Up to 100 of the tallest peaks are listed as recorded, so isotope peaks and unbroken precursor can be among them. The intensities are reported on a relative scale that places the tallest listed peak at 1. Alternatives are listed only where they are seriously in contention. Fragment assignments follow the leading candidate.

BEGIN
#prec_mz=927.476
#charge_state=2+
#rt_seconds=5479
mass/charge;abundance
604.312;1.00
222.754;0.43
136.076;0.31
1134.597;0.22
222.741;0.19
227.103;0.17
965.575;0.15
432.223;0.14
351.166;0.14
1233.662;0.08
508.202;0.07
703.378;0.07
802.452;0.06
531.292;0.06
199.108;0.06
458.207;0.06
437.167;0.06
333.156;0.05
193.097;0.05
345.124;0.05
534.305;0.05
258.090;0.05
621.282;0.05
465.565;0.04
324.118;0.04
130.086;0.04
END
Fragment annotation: 130.086 y1-NH3, 136.076 immonium Y, 258.090 int PC[Carbamidomethyl], 333.156 int GFQ, 345.124 int PC[Carbamidomethyl]S, 432.223 int VGFQ, 437.167 int SGYE, 458.207 int PC[Carbamidomethyl]SI, 508.202 b5, 604.312 y5, 621.282 b6, 703.378 y6, 802.452 y7, 1134.597 y10, 1233.662 y11
Candidates:
- ASGYEIVGFQVVPC[Carbamidomethyl]SIK, probability 90%
Mods: carbamidomethylation on C14
Elemental formula: C84H132N20O25S
Monoisotopic mass: 1852.9393 Da
Share of listed intensity explained: 62%
Bond coverage: 6 of 16
Organism: Cajanus cajan
Observed mass: 1852.937 Da

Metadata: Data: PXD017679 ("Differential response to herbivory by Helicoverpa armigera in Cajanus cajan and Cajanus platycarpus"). Taxonomy: Cajanus cajan. Experimental condition: material: leaf. Enzymatic digestion was performed using trypsin. The instrument in this experiment was Q Exactive HF.